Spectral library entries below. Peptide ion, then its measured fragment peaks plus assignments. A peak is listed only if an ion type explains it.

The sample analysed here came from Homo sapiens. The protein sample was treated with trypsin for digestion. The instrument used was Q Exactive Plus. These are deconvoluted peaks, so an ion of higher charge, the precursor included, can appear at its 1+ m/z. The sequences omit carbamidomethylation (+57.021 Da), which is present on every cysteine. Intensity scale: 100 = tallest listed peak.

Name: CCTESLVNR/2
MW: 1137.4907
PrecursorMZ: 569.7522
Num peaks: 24
84.04 17 immonium E-H2O
86.10 12 immonium L/I
87.06 6 immonium N
102.05 12 immonium E
112.09 5 immonium R-NH3
133.04 47 a1
158.09 6 y1-NH3
175.12 34 y1
231.10 6 internal TE
272.13 16 y2-NH3
289.16 17 y2
293.07 7 a2
321.07 22 b2
371.20 6 y3-NH3
388.23 24 y3
422.11 8 b3
501.31 17 y4
588.34 70 y5
699.37 11 y6-H2O
717.38 46 y6
800.42 4 y7-H2O
801.41 4 y7-NH3
818.43 100 y7
978.46 19 y8
ID confidence: almost certain, 99%